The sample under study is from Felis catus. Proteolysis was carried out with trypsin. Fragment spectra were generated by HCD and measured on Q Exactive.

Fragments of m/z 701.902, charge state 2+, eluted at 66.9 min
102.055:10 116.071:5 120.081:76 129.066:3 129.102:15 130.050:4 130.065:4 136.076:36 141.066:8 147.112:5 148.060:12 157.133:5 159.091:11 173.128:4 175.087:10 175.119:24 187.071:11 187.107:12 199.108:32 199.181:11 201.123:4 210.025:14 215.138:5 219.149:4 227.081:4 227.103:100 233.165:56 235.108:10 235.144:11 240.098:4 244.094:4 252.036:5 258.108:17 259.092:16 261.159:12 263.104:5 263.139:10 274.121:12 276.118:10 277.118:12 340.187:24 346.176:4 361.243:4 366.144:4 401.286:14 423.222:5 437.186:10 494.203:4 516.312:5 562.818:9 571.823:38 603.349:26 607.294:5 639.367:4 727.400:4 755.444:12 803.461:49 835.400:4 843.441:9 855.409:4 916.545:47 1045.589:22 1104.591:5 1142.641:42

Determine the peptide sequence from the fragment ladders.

Given a precursor m/z of 701.902 and a charge of 2+, the neutral mass equals 1401.789 Da.

Reading the y ions from the C-terminus, with water plus a proton (19.018) as the start:
y1 175.119: +156.101 = R
y3 401.286: +226.167 = tentatively L/I + L/I
y4 516.312: +115.026 = D
y5 603.349: +87.037 = S
y7 803.461: +200.112 = a gap consistent with L/I + S, or T + V
y8 916.545: +113.084 = L/I
y9 1045.589: +129.044 = E
y10 1142.641: +97.052 = P
The last y ion falls 260.16 short of MH+, which corresponds to a gap consistent with F + L/I

These steps get as far as <gap 260.16>PEL<gap 200.112>SD<gap 226.167>R, leaving the gaps open. Each L may be isoleucine.

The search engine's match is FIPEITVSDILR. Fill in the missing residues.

FI weighs 260.152, for the gap of 260.16.
TV weighs 200.116, for the gap of 200.112.
IL weighs 226.168, for the gap of 226.167.
Its calculated mass is 1401.787 Da, and the precursor gives 1401.789.

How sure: 0.99
Explained peaks:
102.055 immonium E
120.081 immonium F
173.128 int TV-CO
175.119 y1
187.107 int VS
199.108 int PE-CO
201.123 int TV
215.138 int IT
227.103 int PE
233.165 a2
261.159 b2
340.187 int IPE
401.286 y3
516.312 y4
562.818 y10-H2O^2+
571.823 y10^2+
603.349 y5
803.461 y7
916.545 y8
1045.589 y9
1142.641 y10